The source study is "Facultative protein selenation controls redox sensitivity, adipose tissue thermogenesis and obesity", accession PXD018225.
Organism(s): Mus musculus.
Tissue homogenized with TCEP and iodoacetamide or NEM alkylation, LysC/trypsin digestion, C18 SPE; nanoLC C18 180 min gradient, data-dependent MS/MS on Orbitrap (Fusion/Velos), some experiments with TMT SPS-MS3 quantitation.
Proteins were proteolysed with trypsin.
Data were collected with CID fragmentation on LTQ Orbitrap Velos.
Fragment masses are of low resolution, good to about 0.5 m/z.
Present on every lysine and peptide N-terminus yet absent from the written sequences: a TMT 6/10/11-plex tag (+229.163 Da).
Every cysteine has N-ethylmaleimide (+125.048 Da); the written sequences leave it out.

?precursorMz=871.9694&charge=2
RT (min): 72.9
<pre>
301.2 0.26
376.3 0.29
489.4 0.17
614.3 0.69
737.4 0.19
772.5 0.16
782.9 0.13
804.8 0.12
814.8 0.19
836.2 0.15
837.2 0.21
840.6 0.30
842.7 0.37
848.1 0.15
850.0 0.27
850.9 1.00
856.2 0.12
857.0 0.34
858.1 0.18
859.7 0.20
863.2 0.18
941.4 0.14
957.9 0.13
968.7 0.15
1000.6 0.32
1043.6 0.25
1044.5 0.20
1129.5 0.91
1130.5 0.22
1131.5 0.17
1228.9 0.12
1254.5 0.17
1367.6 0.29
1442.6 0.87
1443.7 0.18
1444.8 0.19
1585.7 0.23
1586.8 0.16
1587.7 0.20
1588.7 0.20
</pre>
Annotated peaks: 376.3 [y1] | 489.4 [y2] | 1129.5 [y6] | 1442.6 [y9] | 301.2 [b1] | 614.3 [b4] | 1254.5 [b8] | 1367.6 [b9] | 863.2 [parent-H2O^2+] | 1130.5 [y6 isotope] | 1443.7 [y9 isotope]
Rank 1: APTDCCLALK
Conf.: 99%
Molecular formula: C71[13C]8H129N15[15N]2O22S2 | Monoisotopic mass: 1741.9149 Da | Error: +5.4 ppm | Backbone bonds with an ion: 4 of 9 | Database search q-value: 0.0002 | Neutral mass: 1741.924 Da